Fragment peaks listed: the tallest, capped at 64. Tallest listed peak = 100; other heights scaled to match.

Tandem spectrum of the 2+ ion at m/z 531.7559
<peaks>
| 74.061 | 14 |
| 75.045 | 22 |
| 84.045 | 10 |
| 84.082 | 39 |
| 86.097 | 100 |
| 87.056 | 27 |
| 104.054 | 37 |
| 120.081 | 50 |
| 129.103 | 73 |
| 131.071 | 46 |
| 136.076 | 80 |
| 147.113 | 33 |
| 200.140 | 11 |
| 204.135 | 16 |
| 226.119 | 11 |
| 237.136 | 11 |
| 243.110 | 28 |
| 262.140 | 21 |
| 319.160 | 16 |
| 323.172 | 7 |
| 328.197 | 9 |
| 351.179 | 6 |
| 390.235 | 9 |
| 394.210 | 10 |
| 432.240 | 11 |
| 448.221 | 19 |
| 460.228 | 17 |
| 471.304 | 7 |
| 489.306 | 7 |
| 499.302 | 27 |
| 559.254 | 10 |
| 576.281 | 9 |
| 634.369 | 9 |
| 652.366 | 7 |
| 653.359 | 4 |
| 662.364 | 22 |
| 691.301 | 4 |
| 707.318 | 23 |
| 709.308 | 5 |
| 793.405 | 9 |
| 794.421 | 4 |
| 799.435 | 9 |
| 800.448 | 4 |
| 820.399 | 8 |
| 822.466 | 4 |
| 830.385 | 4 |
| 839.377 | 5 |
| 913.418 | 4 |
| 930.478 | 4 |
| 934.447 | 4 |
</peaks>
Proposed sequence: AGNLMQWDK
Certainty: secure
PTMs: none
Monoisotopic mass: 1061.4964 Da
Error: +0.8 ppm
Explained intensity: 48%
Bonds covered: 7 of 8
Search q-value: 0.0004
Protein match: glutamate--tRNA ligase (PF3D7_1349200, Q8IDK7)
Species: Plasmodium falciparum
Precursor neutral mass: 1061.497 Da
Residues the ladder does not order: A1-G2
Annotated peaks:
- L/I immonium, 86.10
- y1-H2O, 129.10
- K-NH3 immonium, 84.08
- M immonium, 104.05
- y1, 147.11
- b3, 243.11
- N immonium, 87.06
- y5, 707.32
- y2, 262.14
- y3, 448.22
- Q-NH3 immonium, 84.05
- y4-NH3, 559.25
- y4, 576.28
- y6, 820.40
- y7, 934.45

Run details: Taxonomy: Plasmodium falciparum 3D7. The sample: strain: 3D7. The protein sample was treated with trypsin for digestion. Fragment spectra were generated by HCD and measured on Q Exactive HF-X.